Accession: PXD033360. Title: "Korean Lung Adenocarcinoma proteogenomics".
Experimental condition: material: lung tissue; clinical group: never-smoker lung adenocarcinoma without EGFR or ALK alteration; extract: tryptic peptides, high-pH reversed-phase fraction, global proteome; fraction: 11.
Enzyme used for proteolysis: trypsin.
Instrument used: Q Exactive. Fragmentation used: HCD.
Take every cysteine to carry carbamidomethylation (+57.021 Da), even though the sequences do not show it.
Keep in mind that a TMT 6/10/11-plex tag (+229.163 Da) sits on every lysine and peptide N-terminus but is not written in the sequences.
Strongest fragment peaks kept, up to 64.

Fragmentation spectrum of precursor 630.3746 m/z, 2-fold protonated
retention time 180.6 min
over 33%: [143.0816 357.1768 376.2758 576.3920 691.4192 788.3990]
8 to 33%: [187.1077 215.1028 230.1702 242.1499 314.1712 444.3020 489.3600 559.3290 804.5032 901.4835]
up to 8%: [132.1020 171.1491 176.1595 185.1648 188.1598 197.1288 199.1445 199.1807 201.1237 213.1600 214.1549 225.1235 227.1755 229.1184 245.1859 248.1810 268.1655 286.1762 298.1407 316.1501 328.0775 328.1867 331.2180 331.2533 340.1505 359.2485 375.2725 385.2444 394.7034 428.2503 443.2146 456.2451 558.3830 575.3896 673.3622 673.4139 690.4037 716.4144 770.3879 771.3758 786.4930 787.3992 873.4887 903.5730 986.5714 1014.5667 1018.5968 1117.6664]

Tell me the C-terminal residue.
Lysine (K).

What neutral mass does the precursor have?
Mass (neutral) 1258.735 Da, computed as (m/z − 1.00728) × 2.

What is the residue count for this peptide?
It has 7 residues.

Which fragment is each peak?
376.2758 = y1 | 489.3600 = y2 | 576.3920 = y3 | 691.4192 = y4 | 331.2180 = b1 | 359.2485 = y1-NH3 | 558.3830 = y3-H2O | 673.4139 = y4-H2O | 298.1407 = int. DSI-H2O | 316.1501 = int. DSI | 230.1702 = whole tag

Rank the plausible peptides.
  THTDSIK - confident, 98%

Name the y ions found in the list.
y1, y2, y3 and y4.

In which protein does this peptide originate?
Eukaryotic translation initiation factor 4E type 2 (EIF4E2, O60573), residues 216 to 222.

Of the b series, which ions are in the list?
b1.

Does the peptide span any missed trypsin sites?
The peptide contains none.